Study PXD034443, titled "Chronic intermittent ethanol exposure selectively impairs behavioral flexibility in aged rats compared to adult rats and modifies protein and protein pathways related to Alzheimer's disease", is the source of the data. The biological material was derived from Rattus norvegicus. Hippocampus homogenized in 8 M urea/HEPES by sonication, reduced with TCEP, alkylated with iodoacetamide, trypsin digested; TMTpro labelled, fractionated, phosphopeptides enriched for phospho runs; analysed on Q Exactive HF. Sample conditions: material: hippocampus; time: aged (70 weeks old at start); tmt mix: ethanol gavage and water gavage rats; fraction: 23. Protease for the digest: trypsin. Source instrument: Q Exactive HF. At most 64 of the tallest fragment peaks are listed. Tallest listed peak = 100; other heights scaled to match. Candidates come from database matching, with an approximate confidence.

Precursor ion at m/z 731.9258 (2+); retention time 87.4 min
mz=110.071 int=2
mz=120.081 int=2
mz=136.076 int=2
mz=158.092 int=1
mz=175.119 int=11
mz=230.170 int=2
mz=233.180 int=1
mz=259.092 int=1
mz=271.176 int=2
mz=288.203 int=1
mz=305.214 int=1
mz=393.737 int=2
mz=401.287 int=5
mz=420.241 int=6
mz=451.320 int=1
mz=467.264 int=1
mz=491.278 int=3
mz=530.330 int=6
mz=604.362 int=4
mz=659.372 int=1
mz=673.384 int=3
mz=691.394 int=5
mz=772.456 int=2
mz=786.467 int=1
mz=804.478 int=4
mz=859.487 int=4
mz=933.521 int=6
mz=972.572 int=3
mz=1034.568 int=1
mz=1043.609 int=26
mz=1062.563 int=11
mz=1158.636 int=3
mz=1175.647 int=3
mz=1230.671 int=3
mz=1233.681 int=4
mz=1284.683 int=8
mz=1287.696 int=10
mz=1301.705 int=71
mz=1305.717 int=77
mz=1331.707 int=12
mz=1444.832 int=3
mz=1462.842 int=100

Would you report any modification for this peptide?
Yes, as follows: a TMTpro tag on the N-terminus.

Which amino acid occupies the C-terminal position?
R, that is, arginine.

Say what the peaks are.
175.119 [y(1) +R], 288.203 [y(2) +L], 401.287 [y(3) +I], 530.330 [y(4) +E], 659.372 [y(5) +E], 772.456 [y(6) +L], 859.487 [y(7) +S], 972.572 [y(8) +L], 1043.609 [y(9) +A], 420.241 [b(1) +[TMTpro]-D], 491.278 [b(2) +A], 604.362 [b(3) +L], 691.394 [b(4) +S], 804.478 [b(5) +L], 933.521 [b(6) +E], 1062.563 [b(7) +E], 1175.647 [b(8) +I], 158.092 [y(1)-NH3], 271.176 [y(2)-NH3], 673.384 [b(4)-H2O], 786.467 [b(5)-H2O], 1034.568 [a(7)], 1462.842 [precursor], 305.214 [whole tag]

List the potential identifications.
[TMTpro]-DALSLEEILR
Certainty: 99%

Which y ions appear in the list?
y1, y2, y3, y4, y5, y6, y7, y8 and y9.

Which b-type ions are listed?
b1, b2, b3, b4, b5, b6, b7 and b8.